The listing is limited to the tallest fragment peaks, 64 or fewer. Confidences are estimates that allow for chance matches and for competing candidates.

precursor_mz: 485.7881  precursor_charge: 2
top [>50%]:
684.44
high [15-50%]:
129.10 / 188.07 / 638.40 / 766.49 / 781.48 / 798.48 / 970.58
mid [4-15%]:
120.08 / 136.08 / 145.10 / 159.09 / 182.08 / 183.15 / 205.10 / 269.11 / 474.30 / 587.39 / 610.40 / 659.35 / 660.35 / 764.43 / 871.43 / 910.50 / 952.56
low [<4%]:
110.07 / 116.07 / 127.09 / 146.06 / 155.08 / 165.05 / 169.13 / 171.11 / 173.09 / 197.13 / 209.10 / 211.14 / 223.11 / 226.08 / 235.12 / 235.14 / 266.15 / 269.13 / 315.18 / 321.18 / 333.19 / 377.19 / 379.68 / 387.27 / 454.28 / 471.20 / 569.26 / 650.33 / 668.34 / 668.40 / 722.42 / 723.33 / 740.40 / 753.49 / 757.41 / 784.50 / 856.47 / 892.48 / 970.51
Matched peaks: 387.27 (y3); 474.30 (y4); 587.39 (y5); 684.44 (y6); 798.48 (y7); 173.09 (b2); 740.40 (b7); 155.08 (b2-H2O); 269.13 (b3-H2O); 145.10 (a2); 454.28 (internal PISR)
Matches:
#1 ATNPISRVL 0.99
Modified residues: none
Molecular formula: C42H75N13O13
Calculated mass: 969.5607 Da
Error: +0.9 ppm
Intensity explained: 35%
Bond coverage: 6 of 8
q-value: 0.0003
Measured neutral mass: 969.562 Da
Order not shown by the fragments: A1-T2, V8-L9

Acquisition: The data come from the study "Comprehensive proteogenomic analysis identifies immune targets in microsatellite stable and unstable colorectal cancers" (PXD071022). Sample: Homo sapiens. The sample: material: primary tumor tissue (colon); clinical group: colorectal adenocarcinoma; extract: HLA class I peptides (W6/32 immunoprecipitation). Protease: none. These spectra were measured on Orbitrap Ascend.